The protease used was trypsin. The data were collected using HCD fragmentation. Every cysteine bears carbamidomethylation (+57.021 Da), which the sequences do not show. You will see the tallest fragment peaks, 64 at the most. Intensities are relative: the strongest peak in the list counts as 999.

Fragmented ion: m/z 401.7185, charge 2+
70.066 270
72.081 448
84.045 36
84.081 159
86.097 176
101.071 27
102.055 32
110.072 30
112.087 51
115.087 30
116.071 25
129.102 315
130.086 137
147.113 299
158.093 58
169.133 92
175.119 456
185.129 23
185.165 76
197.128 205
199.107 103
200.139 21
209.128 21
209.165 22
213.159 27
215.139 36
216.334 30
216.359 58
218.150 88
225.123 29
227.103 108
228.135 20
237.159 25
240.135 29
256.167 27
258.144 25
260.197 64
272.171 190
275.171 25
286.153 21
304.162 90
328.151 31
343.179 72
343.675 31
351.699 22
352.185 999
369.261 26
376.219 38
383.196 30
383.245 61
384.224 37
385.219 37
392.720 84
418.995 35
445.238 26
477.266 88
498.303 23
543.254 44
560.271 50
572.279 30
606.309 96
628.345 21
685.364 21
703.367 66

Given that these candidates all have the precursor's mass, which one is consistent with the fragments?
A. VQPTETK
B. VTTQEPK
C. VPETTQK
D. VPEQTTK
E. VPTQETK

It's C: VPETTQK. Totals of matched b and y ions: 4 for A, 3 for B, 8 for C, 6 for D and 5 for E.

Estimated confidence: 0.99
Peak assignments: 352.185 y6++ | 72.081 imm(V) | 129.102 y1-H2O | 147.113 y1 | 70.066 imm(P) | 197.128 b2 | 84.081 imm(K-NH3) | 130.086 y1-NH3 | 227.103 internal PE | 199.107 internal PE-CO | 606.309 y5 | 169.133 a2 | 477.266 y4 | 343.179 y6-H2O++ | 703.367 y6 | 376.219 y3 | 84.045 imm(E-H2O) | 102.055 imm(E) | 328.151 internal PET | 343.675 y6-NH3++ | 101.071 imm(Q) | 275.171 y2 | 258.144 y2-NH3